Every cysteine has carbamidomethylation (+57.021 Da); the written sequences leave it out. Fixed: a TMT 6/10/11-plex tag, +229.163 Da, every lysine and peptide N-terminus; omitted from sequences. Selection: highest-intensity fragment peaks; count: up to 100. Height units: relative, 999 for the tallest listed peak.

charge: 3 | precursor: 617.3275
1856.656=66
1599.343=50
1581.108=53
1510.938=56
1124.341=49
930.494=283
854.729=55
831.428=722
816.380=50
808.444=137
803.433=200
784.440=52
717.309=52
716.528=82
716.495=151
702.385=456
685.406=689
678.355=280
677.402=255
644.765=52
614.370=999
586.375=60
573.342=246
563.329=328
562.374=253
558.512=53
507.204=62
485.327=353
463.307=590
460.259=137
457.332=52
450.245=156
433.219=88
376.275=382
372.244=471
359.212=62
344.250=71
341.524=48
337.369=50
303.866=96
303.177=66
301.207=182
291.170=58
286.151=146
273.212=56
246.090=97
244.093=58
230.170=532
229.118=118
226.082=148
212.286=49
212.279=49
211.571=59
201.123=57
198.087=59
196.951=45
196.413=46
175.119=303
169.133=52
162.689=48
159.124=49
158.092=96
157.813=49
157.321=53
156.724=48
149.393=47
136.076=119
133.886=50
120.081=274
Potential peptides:
  AALEAMNELDLFGAR, 99%
PTMs: only the fixed ones | Formula: C78[13C]4H133N20[15N]O25S | Precursor mass error: -0.0 ppm | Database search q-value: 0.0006 | Stretches of unproven order: M6-N7, E8-L9, G13-A14
What each peak is: 175.119 (y1) | 303.177 (y3) | 450.245 (y4) | 563.329 (y5) | 678.355 (y6) | 301.207 (b1) | 372.244 (b2) | 485.327 (b3) | 614.370 (b4) | 685.406 (b5) | 930.494 (b7) | 158.092 (y1-NH3) | 286.151 (y3-NH3) | 433.219 (y4-NH3) | 273.212 (a1) | 344.250 (a2) | 457.332 (a3) | 586.375 (a4) | 201.123 (int. LD-CO) | 226.082 (int. NE-H2O) | 229.118 (int. LD) | 244.093 (int. NE) | 246.090 (int. MN) | 120.081 (imm. F) | 230.170 (whole tag)

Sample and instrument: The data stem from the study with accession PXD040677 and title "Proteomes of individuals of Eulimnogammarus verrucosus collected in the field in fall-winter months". Protease: trypsin. These spectra were measured on Q Exactive HF. Fragment m/z values are singly charged equivalents where a charge could be assigned, and as recorded otherwise.